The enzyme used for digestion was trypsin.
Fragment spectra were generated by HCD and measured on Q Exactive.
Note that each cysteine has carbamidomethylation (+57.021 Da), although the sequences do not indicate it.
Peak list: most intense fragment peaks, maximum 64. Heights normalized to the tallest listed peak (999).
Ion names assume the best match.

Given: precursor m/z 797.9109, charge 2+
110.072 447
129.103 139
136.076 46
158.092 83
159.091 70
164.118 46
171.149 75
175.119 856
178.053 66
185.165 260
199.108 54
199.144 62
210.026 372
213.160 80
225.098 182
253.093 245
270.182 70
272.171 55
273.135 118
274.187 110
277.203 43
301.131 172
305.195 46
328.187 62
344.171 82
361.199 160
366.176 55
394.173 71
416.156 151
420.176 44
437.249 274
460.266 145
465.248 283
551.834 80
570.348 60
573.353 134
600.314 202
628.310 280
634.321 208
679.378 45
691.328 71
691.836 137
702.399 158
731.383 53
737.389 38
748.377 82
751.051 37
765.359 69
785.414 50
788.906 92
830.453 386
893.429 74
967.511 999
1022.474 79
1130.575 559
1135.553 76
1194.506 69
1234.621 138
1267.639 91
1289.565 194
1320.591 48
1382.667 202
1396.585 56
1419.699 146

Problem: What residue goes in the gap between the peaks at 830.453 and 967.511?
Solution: The gap amounts to 137.058; the matching residue is histidine (H) at residue mass 137.059.

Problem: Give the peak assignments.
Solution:
175.119 → y_1+
361.199 → y_2+
460.266 → y_3+
573.353 → y_4+
702.399 → y_5+
830.453 → y_6+
967.511 → y_7+
1130.575 → y_8+
1267.639 → y_9+
634.321 → y_9++
1382.667 → y_10+
691.836 → y_10++
748.377 → y_11++
213.160 → b_2+
328.187 → b_3+
465.248 → b_4+
628.310 → b_5+
893.429 → b_7+
1022.474 → b_8+
1135.553 → b_9+
1234.621 → b_10+
158.092 → y_1-NH3+
344.171 → y_2-NH3+
185.165 → a_2+
437.249 → a_4+
600.314 → a_5+
788.906 → prec-H2O++
225.098 → internal-DH-CO
253.093 → internal-DH
273.135 → internal-HY-CO
301.131 → internal-HY
366.176 → internal-IDH
416.156 → internal-DHY
110.072 → imm H
136.076 → imm Y
159.091 → imm W

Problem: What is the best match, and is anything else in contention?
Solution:
1) VIDHYHQELVWR	secure, 99%

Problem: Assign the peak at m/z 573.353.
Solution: Peak at m/z 573.353, assigned y_4+: the last 4 residues (LVWR), charge 1+.

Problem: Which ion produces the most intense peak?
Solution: You are looking at y_7+ at m/z 967.511, which corresponds to the last 7 residues (HQELVWR), charge 1+.